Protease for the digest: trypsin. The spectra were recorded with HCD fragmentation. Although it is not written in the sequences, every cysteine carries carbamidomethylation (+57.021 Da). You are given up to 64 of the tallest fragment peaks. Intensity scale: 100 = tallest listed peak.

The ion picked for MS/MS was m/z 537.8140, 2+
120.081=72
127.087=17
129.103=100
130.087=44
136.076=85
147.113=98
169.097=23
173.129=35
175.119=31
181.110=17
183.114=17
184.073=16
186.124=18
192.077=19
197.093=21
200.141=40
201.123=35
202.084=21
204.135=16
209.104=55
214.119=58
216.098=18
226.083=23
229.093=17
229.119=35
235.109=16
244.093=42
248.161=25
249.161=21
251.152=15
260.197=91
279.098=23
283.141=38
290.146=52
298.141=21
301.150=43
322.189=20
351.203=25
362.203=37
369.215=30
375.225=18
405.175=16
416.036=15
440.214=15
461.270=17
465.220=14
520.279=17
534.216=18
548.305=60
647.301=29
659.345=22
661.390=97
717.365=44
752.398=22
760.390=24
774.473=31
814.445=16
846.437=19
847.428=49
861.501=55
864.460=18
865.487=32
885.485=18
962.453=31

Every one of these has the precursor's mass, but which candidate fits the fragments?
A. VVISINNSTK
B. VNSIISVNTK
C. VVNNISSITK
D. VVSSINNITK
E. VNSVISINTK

The peptide is VNSIISVNTK (B).

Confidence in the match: confident
Assignments:
147.113: y1
248.161: y2
362.203: y3
461.270: y4
548.305: y5
661.390: y6
774.473: y7
861.501: y8
214.119: b2
301.150: b3
129.103: y1-H2O
130.087: y1-NH3
322.189: y6-H2O++
197.093: b2-NH3
283.141: b3-H2O
186.124: a2